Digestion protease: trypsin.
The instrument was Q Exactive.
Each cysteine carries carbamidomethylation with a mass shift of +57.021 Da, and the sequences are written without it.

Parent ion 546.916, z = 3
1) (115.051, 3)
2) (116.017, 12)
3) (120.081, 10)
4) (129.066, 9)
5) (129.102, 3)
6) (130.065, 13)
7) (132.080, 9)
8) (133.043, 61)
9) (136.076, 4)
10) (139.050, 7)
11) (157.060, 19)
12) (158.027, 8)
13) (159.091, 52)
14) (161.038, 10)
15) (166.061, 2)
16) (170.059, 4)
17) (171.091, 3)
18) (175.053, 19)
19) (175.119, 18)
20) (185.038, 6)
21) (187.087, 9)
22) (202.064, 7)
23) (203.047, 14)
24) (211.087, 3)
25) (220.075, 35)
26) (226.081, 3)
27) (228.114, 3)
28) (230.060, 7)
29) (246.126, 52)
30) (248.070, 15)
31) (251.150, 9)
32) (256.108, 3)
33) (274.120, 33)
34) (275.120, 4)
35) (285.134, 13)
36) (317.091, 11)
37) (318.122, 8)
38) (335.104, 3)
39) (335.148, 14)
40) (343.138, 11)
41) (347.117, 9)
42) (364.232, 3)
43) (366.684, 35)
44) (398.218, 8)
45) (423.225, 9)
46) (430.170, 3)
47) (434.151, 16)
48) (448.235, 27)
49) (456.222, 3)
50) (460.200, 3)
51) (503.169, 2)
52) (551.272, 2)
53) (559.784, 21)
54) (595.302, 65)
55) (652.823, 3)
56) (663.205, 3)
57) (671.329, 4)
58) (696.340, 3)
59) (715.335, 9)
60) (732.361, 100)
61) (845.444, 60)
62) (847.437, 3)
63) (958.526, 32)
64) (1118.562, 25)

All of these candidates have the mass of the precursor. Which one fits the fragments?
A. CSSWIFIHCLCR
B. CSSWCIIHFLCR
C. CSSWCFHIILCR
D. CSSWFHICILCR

Answer: B (CSSWCIIHFLCR).

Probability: 99%
Annotated peaks:
* 175.119 = y(1)
* 335.148 = y(2)
* 448.235 = y(3)
* 595.302 = y(4)
* 732.361 = y(5)
* 366.684 = y(5)(2+)
* 845.444 = y(6)
* 423.225 = y(6)(2+)
* 958.526 = y(7)
* 1118.562 = y(8)
* 559.784 = y(8)(2+)
* 652.823 = y(9)(2+)
* 696.340 = y(10)(2+)
* 248.070 = b(2)
* 335.104 = b(3)
* 318.122 = y(2)-NH3
* 715.335 = y(5)-NH3
* 551.272 = y(8)-NH3(2+)
* 230.060 = b(2)-H2O
* 317.091 = b(3)-H2O
* 503.169 = b(4)-H2O
* 663.205 = b(5)-H2O
* 133.043 = a(1)
* 220.075 = a(2)
* 246.126 = int. SW-CO
* 251.150 = int. IH
* 256.108 = int. SW-H2O
* 274.120 = int. SW
* 285.134 = int. HF
* 347.117 = int. WC
* 364.232 = int. IIH
* 398.218 = int. IHF
* 434.151 = int. SWC
* 460.200 = int. WCI
* 120.081 = imm. F
* 159.091 = imm. W